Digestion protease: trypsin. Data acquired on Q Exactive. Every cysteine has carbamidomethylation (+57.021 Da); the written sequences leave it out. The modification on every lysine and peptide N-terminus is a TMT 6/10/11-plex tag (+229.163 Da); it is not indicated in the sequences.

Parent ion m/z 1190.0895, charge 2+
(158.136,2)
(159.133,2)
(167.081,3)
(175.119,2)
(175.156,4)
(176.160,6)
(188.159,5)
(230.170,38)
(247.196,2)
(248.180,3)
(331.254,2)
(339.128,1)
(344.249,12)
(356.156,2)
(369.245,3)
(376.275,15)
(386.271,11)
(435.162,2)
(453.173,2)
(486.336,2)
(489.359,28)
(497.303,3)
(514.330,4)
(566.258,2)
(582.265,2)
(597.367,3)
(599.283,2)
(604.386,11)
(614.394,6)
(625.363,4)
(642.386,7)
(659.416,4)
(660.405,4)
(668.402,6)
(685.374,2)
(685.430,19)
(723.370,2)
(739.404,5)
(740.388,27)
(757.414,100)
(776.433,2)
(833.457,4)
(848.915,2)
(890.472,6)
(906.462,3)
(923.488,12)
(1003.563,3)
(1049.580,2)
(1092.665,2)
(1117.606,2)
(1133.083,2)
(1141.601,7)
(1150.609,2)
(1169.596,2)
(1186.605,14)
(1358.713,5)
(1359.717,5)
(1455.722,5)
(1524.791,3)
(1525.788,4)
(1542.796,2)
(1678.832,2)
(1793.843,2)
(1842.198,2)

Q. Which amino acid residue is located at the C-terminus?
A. It is lysine (K).

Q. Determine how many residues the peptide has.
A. The peptide has 18 residues.

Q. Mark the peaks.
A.
| m/z | ion |
|---|---|
| 376.275 | y1 +K |
| 489.359 | y2 +L |
| 604.386 | y3 +D |
| 776.433 | y5 +GD |
| 833.457 | y6 +G |
| 890.472 | y7 +G |
| 1003.563 | y8 +L |
| 1117.606 | y9 +N |
| 1358.713 | y12 +PGS |
| 386.271 | b1 +R |
| 514.330 | b2 +Q |
| 642.386 | b3 +Q |
| 757.414 | b4 +D |
| 1524.791 | y14-H3PO4 |
| 497.303 | b2-NH3 |
| 625.363 | b3-NH3 |
| 739.404 | b4-H2O |
| 740.388 | b4-NH3 |
| 923.488 | b6-H3PO4 |
| 486.336 | a2 |
| 614.394 | a3 |
| 356.156 | internal PGSN |
| 230.170 | intact tag |
| 1359.717 | y12 isotope |
| 1525.788 | y14-H3PO4 isotope |

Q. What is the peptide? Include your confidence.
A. RQQDPS[+79.9663]PGSNLGGGDDLK
Confidence in the match: secure